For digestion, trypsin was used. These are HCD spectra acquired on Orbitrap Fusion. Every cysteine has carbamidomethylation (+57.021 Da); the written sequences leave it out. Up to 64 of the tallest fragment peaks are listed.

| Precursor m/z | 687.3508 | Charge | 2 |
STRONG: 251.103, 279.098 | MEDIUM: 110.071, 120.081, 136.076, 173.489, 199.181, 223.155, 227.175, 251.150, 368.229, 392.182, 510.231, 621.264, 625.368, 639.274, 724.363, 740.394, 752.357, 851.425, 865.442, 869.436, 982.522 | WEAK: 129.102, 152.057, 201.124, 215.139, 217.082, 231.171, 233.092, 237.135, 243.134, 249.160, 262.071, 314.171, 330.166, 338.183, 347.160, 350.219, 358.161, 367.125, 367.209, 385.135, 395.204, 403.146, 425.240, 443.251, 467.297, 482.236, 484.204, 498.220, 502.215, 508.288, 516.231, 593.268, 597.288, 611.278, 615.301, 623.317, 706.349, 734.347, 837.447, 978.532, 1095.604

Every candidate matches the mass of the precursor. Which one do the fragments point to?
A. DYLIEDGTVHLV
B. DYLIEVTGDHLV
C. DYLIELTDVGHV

A (DYLIEDGTVHLV). How many b and y ions match? 10 for A, 8 for B and 6 for C.

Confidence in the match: 99%
Assigned peaks: {"231.171": "y2", "368.229": "y3", "467.297": "y4", "625.368": "y6", "740.394": "y7", "869.436": "y8", "982.522": "y9", "1095.604": "y10", "279.098": "b2", "392.182": "b3", "350.219": "y3-H2O", "851.425": "y8-H2O", "251.103": "a2", "199.181": "LI-CO internal", "201.124": "TV internal", "215.139": "IE-CO internal", "223.155": "HL-CO internal", "227.175": "LI internal", "237.135": "VH internal", "243.134": "IE internal", "251.150": "HL internal", "338.183": "TVH internal", "358.161": "IED internal", "395.204": "GTVH internal", "403.146": "EDGT internal", "110.071": "immonium H", "136.076": "immonium Y"}